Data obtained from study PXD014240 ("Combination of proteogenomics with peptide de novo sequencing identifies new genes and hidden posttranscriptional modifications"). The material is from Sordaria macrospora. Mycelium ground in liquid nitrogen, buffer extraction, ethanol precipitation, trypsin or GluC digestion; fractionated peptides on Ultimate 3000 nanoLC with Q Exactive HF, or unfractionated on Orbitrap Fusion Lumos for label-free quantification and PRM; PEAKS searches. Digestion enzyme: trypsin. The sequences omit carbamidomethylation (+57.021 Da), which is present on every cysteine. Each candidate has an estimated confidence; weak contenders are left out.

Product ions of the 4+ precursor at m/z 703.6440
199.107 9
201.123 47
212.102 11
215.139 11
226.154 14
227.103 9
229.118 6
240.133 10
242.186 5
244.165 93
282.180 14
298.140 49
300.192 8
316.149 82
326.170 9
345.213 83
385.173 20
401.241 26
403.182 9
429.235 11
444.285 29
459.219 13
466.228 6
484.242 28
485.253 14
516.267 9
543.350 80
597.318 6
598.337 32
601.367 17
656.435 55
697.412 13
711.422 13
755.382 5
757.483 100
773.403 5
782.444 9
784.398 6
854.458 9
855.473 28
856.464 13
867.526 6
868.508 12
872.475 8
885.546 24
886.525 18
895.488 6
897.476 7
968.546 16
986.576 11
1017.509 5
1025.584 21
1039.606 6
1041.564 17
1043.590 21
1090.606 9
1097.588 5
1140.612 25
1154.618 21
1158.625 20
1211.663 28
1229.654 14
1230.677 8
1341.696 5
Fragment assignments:
y2 +PK 244.165
y3 +T 345.213
y4 +V 444.285
y5 +V 543.350
y6 +I 656.435
y7 +T 757.483
y8 +Q 885.546
y9 +T 986.576
y11 +DG 1158.625
y12 +A 1229.654
b2 +LS 201.123
b3 +D 316.149
b4 +L 429.235
b5 +S 516.267
b8 +VGT 773.403
b9 +V 872.475
y2-H2O 226.154
y8-H2O 867.526
y8-NH3 868.508
y10-H2O 1025.584
y11-H2O 1140.612
y12-H2O 1211.663
y22-NH3²⁺ 1090.606
b3-H2O 298.140
b6-H2O 597.318
b8-H2O 755.382
b9-H2O 854.458
a4 401.241
internal TP 199.107
internal TI 215.139
internal DL 229.118
internal IK 242.186
internal LSV-H2O 282.180
internal LSV 300.192
internal SDLS 403.182
Proposed sequence: LSDLSVGTVIKGPAMLADGTQTIVVTPK
How sure: 99%
Elemental formula: C124H215N31O40S | Precursor error: +0.2 ppm | Intensity explained: 71% | Backbone bonds with an ion: 16 of 27 | Protein match: 5-oxoprolinase (SMACR_03136, A0A8S8ZXX1) | Position in protein: 717-744 | Order taken from the database: L1-S2, V6-T8, I10-L16, D18-G19, P27-K28